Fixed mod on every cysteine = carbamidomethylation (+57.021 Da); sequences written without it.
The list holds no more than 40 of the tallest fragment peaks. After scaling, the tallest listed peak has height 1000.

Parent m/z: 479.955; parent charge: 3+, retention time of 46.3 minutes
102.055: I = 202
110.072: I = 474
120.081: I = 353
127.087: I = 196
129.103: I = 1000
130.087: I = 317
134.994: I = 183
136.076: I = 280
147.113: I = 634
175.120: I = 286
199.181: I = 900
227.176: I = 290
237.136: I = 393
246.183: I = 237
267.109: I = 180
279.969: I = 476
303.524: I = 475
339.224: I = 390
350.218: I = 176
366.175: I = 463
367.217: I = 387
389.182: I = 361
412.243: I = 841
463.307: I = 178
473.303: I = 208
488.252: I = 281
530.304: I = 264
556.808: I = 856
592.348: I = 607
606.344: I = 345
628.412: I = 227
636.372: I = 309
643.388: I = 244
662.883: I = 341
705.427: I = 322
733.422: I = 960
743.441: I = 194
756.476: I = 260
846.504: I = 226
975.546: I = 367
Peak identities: 147.113 y1 +K, 246.183 y2 +V, 473.303 y4 +QV, 636.372 y5 +Y, 733.422 y6 +P, 367.217 y6^2, 846.504 y7 +L, 975.546 y8 +E, 556.808 y9^2 +H, 606.344 y10^2 +V, 662.883 y11^2 +I, 227.176 b2 +II, 463.307 b4 +VH, 592.348 b5 +E, 705.427 b6 +L, 129.103 y1-H2O, 130.087 y1-NH3, 199.181 a2, 237.136 int VH, 267.109 int HE, 350.218 int IVH, 366.175 int VHE, 389.182 int PYQ, 488.252 int PYQV, 102.055 imm(E), 110.072 imm(H), 136.076 imm(Y)
Match: IIVHELPYQVVK
Est. probability: 99%
Other candidates: none
Mods: none
Formula: C69H112N16O17
Calculated mass: 1436.8391 Da
Intensity explained: 72%
Bond coverage: 10 of 11
From protein: DNA gyrase subunit A (gyrA, A0ABT6TTE2)
Position in protein: 258-269
Residues the ladder does not order: Q9-V10

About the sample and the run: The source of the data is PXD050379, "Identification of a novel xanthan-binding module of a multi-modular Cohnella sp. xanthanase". organism=Cohnella sp. The sample: strain: 56 VKM B-36720; genome: JAZDQE000000000; material: culture supernatant (secretome); extract: in-gel tryptic digest. Proteins were cut into peptides with trypsin. Mass spectrometer Q Exactive HF, fragmentation HCD.